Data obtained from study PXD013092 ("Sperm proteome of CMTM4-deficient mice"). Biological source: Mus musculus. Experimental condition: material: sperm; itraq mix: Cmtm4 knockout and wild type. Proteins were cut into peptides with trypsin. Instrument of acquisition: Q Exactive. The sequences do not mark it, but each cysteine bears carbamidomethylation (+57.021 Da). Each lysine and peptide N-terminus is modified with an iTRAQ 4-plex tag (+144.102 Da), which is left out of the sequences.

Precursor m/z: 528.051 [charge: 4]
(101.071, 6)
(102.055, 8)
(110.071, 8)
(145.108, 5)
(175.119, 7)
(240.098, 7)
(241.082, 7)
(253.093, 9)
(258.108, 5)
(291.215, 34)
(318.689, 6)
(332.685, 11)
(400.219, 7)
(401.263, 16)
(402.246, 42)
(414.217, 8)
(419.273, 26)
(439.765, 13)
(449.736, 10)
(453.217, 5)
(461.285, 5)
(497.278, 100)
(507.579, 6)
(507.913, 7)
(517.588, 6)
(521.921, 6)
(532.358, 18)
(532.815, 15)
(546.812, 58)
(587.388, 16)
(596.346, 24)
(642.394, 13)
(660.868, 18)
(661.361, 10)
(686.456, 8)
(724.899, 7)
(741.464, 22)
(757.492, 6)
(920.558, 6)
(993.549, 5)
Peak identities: 101.071 Q immonium, 102.055 E immonium, 110.071 H immonium, 145.108 whole tag, 240.098 internal EQ-H2O, 253.093 internal HD, 258.108 internal EQ, 291.215 y1, 401.263 y2-H2O, 402.246 y2-NH3, 419.273 y2, 439.765 b7^2, 497.278 b8^2, 532.358 y3, 546.812 b9^2, 596.346 b10^2, 642.394 b5, 660.868 b11^2, 724.899 b12^2, 741.464 b6, 993.549 b8
Likeliest peptide: VGIDLVHDVVEQELQK
Estimated confidence: almost certain, 99%
Alternatives: none found
Modified residues: only the fixed ones; Intensity explained: 75%; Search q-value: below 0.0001; Species: Mus musculus; Order not shown by the fragments: V1-L5